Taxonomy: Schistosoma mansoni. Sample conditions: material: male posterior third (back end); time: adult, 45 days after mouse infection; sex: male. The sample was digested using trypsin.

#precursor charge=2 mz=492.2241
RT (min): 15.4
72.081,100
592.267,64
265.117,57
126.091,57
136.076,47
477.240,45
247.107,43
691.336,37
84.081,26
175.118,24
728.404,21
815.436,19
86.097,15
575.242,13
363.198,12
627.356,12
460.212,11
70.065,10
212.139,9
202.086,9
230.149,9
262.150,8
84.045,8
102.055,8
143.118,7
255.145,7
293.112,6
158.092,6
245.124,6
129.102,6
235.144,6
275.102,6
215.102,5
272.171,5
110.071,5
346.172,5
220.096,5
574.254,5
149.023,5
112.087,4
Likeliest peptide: EYVDNTSR - 99%
Modifications: none
Calculated mass: 982.4356 Da
Explained intensity: 63%
Cleavages seen: 6 of 7
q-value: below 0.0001
Source protein: Tegument antigen (A12, P14202)
Observed mass: 982.434 Da
Residues the ladder does not order: E1-Y2
Peak annotations: y1 = 175.118, y2 = 262.150, y3 = 363.198, y4 = 477.240, y5 = 592.267, y6 = 691.336, y6(2+) = 346.172, b2 = 293.112, y1-NH3 = 158.092, y2-NH3 = 245.124, y4-NH3 = 460.212, y5-H2O = 574.254, y5-NH3 = 575.242, b2-H2O = 275.102, a1 = 102.055, a2 = 265.117, internal VD = 215.102, imm V = 72.081, imm E-H2O = 84.045, imm R-NH3 = 112.087, imm Y = 136.076